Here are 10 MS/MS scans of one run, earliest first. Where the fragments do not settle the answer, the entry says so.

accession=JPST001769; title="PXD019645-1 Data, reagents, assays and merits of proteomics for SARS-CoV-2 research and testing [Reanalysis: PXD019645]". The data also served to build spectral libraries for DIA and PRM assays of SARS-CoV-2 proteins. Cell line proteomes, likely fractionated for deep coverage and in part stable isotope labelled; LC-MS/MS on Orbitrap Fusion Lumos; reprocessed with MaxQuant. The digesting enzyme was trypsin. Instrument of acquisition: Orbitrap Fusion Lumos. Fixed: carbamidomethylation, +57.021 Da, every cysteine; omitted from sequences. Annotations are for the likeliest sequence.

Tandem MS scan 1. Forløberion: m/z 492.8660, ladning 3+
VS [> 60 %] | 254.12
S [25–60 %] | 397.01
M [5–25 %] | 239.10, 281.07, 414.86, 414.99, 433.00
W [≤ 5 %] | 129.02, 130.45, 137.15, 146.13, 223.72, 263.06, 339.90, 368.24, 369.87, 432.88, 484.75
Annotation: no assignments
Sequences that fit: no reliable match

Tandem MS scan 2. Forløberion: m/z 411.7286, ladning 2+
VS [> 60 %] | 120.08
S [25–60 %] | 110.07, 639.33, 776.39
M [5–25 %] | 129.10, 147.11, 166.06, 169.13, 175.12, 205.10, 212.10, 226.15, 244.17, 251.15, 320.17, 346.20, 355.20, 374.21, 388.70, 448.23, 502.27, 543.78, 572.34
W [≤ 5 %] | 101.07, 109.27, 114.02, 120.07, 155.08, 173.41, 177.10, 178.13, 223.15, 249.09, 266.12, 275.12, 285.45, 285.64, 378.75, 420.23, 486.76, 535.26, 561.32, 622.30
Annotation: no assignments
Sequences that fit: not identified

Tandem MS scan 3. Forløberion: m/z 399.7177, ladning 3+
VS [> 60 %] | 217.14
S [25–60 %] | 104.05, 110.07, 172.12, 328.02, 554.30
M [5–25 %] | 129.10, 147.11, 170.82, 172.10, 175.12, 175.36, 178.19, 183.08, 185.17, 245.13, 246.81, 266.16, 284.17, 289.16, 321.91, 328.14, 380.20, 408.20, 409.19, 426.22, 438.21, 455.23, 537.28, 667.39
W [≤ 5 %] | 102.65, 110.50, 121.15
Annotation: no assignments
Sequences that fit: unidentified

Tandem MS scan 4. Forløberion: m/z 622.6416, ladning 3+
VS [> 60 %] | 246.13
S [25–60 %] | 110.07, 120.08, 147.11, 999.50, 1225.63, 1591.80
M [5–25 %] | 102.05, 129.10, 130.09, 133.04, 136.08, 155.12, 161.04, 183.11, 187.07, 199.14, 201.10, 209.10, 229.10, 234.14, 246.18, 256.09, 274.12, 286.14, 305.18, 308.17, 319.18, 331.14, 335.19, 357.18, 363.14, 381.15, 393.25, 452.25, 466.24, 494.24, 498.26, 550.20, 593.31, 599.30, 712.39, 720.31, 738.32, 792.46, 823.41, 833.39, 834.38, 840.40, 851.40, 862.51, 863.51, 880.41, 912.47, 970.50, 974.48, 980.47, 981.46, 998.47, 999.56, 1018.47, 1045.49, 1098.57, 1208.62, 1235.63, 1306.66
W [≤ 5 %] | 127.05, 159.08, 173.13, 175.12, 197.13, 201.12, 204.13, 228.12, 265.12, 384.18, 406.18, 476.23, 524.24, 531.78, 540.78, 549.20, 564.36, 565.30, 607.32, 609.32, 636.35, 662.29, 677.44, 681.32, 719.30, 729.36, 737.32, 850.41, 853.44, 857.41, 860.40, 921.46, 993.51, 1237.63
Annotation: no assignments
Sequences that fit: unidentified

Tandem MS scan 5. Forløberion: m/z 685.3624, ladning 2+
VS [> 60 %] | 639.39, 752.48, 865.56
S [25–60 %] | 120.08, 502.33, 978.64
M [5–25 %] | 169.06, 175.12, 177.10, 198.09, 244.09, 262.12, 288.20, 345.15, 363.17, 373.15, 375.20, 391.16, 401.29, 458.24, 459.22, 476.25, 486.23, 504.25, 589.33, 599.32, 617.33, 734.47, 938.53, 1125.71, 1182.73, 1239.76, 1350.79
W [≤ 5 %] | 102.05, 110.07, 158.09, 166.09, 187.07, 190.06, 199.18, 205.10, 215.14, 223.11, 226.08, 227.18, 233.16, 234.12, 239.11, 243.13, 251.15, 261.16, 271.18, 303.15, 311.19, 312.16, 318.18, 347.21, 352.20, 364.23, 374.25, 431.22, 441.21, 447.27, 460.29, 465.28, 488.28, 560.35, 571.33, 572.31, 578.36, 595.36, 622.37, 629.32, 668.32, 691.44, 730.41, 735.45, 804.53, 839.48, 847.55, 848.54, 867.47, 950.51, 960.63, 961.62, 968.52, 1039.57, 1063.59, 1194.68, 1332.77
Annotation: no assignments
Sequences that fit: no confident match

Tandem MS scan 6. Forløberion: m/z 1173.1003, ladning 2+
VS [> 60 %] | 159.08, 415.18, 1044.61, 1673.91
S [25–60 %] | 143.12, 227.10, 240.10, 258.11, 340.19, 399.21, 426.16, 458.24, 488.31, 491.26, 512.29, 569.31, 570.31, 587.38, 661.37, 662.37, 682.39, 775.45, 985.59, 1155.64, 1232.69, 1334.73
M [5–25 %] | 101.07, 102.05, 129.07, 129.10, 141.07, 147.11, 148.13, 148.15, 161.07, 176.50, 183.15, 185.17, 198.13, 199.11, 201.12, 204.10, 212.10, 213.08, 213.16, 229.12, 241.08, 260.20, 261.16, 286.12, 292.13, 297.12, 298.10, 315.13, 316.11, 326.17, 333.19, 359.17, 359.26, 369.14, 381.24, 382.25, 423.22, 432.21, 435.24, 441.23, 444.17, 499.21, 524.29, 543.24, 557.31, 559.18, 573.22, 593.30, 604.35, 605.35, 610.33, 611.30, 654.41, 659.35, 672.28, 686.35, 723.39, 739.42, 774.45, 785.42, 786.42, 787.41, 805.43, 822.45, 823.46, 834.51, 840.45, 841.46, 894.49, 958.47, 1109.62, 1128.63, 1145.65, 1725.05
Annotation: no assignments
Sequences that fit: not identified

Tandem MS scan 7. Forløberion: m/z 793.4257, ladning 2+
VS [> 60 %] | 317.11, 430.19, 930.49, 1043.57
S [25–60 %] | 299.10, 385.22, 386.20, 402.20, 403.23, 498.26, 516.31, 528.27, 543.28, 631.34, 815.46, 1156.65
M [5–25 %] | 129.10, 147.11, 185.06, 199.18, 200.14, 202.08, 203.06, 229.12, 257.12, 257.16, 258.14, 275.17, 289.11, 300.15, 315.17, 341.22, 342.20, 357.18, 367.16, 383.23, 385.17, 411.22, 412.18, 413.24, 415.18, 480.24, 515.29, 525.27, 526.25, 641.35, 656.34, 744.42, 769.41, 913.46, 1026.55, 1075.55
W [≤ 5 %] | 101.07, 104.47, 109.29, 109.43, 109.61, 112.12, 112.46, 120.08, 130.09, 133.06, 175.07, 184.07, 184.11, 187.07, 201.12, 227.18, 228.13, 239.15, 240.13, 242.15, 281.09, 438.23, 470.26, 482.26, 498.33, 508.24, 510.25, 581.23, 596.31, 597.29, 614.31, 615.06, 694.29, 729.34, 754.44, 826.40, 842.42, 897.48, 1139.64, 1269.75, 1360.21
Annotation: [(147.11, "y1 +K"), (275.17, "y2 +Q"), (403.23, "y3 +Q"), (516.31, "y4 +L"), (631.34, "y5 +D"), (744.42, "y6 +L"), (357.18, "b4"), (729.34, "b7 +EDK"), (842.42, "b8 +I"), (656.34, "b12^2"), (129.10, "y1-H2O"), (130.09, "y1-NH3"), (257.16, "y2-H2O"), (385.22, "y3-H2O"), (386.20, "y3-NH3"), (614.31, "y5-NH3"), (258.14, "a3"), (101.07, "imm(Q)")]
Sequences that fit:
1) VADAEDKILDLQQK 0.95
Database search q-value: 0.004 | Order not fixed by the main ion series: V1-A4, E5-K7

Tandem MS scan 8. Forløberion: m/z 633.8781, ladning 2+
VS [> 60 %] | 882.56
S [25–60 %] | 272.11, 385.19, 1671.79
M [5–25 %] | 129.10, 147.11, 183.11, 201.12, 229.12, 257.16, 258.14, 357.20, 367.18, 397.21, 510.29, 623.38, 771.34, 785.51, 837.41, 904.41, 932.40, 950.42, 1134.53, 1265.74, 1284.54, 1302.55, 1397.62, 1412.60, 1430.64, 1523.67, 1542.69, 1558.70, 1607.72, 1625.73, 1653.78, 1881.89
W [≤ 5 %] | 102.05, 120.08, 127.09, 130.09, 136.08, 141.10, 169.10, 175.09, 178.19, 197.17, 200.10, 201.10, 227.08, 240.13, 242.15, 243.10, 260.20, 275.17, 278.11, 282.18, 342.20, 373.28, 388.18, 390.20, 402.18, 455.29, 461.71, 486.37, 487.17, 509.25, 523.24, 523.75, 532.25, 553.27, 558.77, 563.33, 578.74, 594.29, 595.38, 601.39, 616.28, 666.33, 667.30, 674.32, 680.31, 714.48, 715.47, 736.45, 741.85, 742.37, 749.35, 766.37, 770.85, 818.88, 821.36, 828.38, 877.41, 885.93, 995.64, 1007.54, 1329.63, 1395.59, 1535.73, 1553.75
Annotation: no assignments
Sequences that fit: unknown

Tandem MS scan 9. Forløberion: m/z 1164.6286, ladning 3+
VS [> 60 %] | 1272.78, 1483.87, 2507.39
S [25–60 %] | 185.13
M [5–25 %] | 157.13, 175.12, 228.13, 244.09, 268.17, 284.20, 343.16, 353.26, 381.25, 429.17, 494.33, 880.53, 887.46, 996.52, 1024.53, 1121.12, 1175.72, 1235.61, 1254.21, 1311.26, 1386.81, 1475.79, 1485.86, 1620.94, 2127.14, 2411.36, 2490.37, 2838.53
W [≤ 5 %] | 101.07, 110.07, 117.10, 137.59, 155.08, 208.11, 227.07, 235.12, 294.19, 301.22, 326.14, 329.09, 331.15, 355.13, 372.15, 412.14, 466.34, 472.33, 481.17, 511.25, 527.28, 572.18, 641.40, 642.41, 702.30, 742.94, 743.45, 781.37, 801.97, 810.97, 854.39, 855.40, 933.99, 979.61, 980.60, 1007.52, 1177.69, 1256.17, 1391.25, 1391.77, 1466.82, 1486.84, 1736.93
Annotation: [(175.12, "y1 +R"), (472.33, "y4 +LAL"), (880.53, "y8"), (979.61, "y9 +V"), (1175.72, "y11 +PV"), (1272.78, "y12 +P"), (1386.81, "y13 +N"), (1483.87, "y14 +P"), (1620.94, "y15 +H"), (810.97, "y15^2"), (933.99, "y17^2 +MD"), (1007.52, "y18^2 +F"), (2127.14, "y19 +L"), (2507.39, "y23"), (1254.21, "y23^2"), (185.13, "b2 +AI"), (284.20, "b3 +V"), (527.28, "b5 +QD"), (801.97, "y15-H2O^2"), (2490.37, "y23-NH3"), (854.39, "b8-H2O"), (1235.61, "b12-NH3"), (157.13, "a2"), (155.08, "internal-PG"), (228.13, "internal-VQ"), (235.12, "internal-HP"), (244.09, "internal-QD"), (268.17, "internal-LPG"), (343.16, "internal-VQD"), (372.15, "internal-QDQ"), (381.25, "internal-LPGL"), (429.17, "internal-QDQG"), (494.33, "internal-PGLIL"), (641.40, "internal-PGLILF"), (101.07, "imm(Q)"), (110.07, "imm(H)")]
Sequences that fit:
1) AIVQDQGCLPGLILFMDHPNPPVVHSALLALR 0.99
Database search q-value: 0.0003 | Order not fixed by the main ion series: A1-I2, Q4-D5, Q6-L9, P10-I13, M16-D17, P22-V23, H25-L28, L29-L31

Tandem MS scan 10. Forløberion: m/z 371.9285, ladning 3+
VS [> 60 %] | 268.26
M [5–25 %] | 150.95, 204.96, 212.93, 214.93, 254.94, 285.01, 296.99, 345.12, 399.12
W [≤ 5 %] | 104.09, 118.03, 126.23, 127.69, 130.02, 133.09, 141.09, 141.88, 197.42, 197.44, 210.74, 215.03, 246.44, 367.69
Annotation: no assignments
Sequences that fit: none found